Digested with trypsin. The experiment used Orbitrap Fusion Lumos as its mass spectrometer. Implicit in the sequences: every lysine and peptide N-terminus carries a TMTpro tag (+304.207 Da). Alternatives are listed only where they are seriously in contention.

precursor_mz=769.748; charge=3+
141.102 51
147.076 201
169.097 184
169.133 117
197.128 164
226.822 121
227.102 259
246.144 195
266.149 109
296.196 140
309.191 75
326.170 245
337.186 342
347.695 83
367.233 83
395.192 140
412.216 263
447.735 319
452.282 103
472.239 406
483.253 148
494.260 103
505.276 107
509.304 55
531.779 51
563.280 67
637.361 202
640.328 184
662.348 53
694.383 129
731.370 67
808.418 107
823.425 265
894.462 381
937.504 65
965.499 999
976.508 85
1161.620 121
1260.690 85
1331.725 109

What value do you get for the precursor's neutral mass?
Applying (m/z − 1.00728) × 3 yields 2306.222 Da.

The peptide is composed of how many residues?
Number of residues: 21.

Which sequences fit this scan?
{"FGQGEAAPVVAPAPAPAPEVQ": 0.99}

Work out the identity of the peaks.
141.102 AP-CO internal, 147.076 y1, 169.097 AP internal, 169.133 PV-CO internal, 197.128 PV internal, 227.102 PE internal, 246.144 y2, 266.149 PAP internal, 296.196 PVV internal, 326.170 PEV internal, 337.186 APAP internal, 367.233 APVV internal, 395.192 PAPE internal, 452.282 b1, 472.239 y4, 494.260 PAPEV internal, 505.276 PAPAPA internal, 509.304 b2, 563.280 PAPAPE internal, 637.361 b3, 640.328 y6, 694.383 b4, 808.418 y8, 823.425 b5, 894.462 b6, 937.504 a7, 965.499 b7, 976.508 y10, 1161.620 b9, 1260.690 b10, 1331.725 b11

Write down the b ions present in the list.
b1, b2, b3, b4, b5, b6, b7, b9, b10 and b11.

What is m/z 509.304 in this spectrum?
m/z 509.304 = b2; the first 2 residues (FG), charge 1+.

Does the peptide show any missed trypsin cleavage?
The peptide contains none.

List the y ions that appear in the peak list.
y1, y2, y4, y6, y8 and y10.